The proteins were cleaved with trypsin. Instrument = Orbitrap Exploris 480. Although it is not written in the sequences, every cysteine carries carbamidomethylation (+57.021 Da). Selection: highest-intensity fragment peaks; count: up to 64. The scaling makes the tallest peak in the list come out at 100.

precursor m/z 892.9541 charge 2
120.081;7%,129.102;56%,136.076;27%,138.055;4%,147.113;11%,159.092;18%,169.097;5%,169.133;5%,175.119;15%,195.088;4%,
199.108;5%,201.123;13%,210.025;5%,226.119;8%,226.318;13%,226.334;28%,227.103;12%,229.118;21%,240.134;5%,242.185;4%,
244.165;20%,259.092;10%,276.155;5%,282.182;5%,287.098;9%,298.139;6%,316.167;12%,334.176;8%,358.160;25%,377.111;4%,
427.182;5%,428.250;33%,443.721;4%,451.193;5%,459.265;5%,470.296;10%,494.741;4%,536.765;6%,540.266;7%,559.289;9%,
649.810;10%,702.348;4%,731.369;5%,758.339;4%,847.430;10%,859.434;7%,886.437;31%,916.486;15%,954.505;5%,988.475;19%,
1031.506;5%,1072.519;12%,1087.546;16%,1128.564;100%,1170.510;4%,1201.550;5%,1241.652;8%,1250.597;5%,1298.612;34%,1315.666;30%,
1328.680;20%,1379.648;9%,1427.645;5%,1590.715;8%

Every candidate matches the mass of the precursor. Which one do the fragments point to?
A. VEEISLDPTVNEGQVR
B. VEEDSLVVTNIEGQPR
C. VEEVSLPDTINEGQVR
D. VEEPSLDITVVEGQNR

Answer: C

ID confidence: almost certain
Marked peaks:
175.119 → y1
201.123 → a2
229.118 → b2
358.160 → b3
459.265 → y4
702.348 → y6
916.486 → y8
1031.506 → y9
1128.564 → y10
1241.652 → y11
1328.680 → y12
Probably co-isolated: KLSECLQEVYEPEWPGRDEANK/3 at m/z 893.09, with y1 147.113, b2 242.185, b7 859.434, y8 886.437, b8 988.475, y9 1072.519, b9 1087.546, y11 1298.612, b11 1379.648, y12 1427.645, y13 1590.715